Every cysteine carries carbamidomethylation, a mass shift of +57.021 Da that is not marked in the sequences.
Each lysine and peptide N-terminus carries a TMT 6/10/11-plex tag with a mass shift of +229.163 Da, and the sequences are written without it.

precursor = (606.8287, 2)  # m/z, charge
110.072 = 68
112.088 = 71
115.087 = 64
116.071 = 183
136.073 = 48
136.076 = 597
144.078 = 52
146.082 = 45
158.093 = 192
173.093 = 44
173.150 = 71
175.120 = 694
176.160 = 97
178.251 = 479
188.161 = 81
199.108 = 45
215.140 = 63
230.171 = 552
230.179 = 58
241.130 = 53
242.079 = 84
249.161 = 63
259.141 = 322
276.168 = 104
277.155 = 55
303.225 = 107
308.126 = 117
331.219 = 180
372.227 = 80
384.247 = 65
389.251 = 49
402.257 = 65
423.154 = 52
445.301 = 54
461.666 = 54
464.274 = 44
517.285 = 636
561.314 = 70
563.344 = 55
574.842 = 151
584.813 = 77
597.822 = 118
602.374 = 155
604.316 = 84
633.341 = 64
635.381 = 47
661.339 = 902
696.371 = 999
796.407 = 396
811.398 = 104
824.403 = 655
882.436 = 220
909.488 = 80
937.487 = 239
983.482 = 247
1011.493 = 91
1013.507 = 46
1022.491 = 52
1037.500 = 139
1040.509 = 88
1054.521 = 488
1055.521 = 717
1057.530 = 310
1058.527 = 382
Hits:
#1 TADSGYLTR 0.99
Modified residues: only the fixed ones
Monoisotopic mass: 1211.6349 Da
Intensity explained: 63%
Bond coverage: 8 of 8
Source protein: DNA-directed RNA polymerase subunit beta' (rpoC, Q250N9)
Position in protein: 756-764
Organism: Desulfitobacterium hafniense
Precursor neutral mass: 1211.643 Da
Assignments: 112.09 = immonium R-NH3, 136.08 = immonium Y, 158.09 = y1-NH3+, 175.12 = y1+, 215.14 = LT internal, 230.17 = intact tag, 249.16 = YL-CO internal, 259.14 = y2-NH3+, 276.17 = y2+, 277.16 = YL internal, 303.23 = a1+, 308.13 = SGY internal, 331.22 = b1+, 372.23 = y3-NH3+, 384.25 = b2-H2O+, 389.25 = y3+, 402.26 = b2+, 423.15 = DSGY internal, 517.29 = b3+, 597.82 = precursor-H2O++, 604.32 = b4+, 633.34 = a5+, 661.34 = b5+, 696.37 = y6+, 796.41 = a6+, 811.40 = y7+, 824.40 = b6+, 882.44 = y8+, 909.49 = a7+, 937.49 = b7+

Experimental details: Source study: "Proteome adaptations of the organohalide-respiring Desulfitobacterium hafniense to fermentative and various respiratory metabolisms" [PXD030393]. The origin of the sample is Desulfitobacterium hafniense DCB-2. Sample details: strain: DCB-2; material: cells; extract: OFF-Gel peptide fraction; fraction: 08. The enzyme used for digestion was trypsin. Data were collected with HCD fragmentation on Orbitrap Fusion Lumos.